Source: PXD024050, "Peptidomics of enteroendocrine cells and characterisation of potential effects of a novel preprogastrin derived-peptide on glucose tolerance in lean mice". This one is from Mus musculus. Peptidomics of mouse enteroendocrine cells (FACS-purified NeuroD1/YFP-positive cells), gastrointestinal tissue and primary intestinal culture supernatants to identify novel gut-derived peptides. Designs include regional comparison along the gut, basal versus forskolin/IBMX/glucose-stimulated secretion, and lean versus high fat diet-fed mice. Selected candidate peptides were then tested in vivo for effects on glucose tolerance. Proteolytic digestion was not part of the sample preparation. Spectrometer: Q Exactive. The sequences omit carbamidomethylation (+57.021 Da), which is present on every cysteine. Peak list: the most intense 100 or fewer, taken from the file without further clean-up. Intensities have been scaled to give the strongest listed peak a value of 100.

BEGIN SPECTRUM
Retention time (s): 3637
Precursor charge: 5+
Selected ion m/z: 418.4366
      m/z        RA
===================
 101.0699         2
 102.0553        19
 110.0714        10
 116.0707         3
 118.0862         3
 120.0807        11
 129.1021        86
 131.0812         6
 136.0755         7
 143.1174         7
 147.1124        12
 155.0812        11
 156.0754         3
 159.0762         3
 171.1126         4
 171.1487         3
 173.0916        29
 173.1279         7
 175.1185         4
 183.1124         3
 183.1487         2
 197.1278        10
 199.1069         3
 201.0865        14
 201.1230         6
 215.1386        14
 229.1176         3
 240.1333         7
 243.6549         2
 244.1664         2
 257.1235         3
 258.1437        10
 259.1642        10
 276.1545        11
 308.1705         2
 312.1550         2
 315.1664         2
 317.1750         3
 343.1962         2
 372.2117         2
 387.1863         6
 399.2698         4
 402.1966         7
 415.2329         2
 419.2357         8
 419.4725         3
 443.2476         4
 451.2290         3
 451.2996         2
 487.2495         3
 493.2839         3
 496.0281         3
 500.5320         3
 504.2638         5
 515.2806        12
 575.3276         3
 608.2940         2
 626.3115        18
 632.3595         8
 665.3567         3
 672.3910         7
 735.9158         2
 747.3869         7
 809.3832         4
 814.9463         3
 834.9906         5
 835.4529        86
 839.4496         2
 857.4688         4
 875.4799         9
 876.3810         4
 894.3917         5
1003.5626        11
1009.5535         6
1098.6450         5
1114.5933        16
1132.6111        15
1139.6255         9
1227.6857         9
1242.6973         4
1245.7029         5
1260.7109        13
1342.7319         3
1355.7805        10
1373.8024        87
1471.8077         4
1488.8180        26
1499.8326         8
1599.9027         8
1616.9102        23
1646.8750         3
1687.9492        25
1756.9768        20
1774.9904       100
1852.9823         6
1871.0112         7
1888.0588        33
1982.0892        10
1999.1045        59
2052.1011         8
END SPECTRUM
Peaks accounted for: y1 +K at 147.1124; y2 +E at 276.1545; y4 +VE at 504.2638; y5 +K at 632.3595; y6 +D at 747.3869; y7 +K at 875.4799; y8 +K at 1003.5626; y9 +E at 1132.6111; y10 +K at 1260.7109; y11 +L at 1373.8024; y12 +D at 1488.8180; y13 +K at 1616.9102; y14 +A at 1687.9492; y15 +S at 1774.9904; y16 +L at 1888.0588; b2 +AE at 201.0865; y1-H2O at 129.1021; y2-H2O at 258.1437; y3-H2O at 387.1863; y5-NH3²⁺ at 308.1705; y7-H2O at 857.4688; y8-H2O²⁺ at 493.2839; y9-H2O at 1114.5933; y10-H2O at 1242.6973; y11-H2O at 1355.7805; y12-NH3 at 1471.8077; y12-H2O²⁺ at 735.9158; y13-NH3 at 1599.9027; y15-H2O at 1756.9768; y17-H2O at 1999.1045; a2 at 173.0916; int. SA-CO at 131.0812; int. SA at 159.0762; int. LS-CO at 173.1279; int. LS-H2O at 183.1124; int. LS at 201.1230; int. DL at 229.1176; int. AKD at 315.1664; int. DKV at 343.1962; int. SAKD at 402.1966; Imm-E at 102.0553
Matches:
* AELSAKDLKEKKDKVEEK, firm
Mods: none
Elemental formula: C90H158N24O32
Calculated mass: 2087.1474 Da
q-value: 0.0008
From protein: Parathymosin (Ptms, Q9D0J8)
Residues: 10-27
Species: Mus musculus
Order not fixed by the main ion series: A1-E2, V15-E16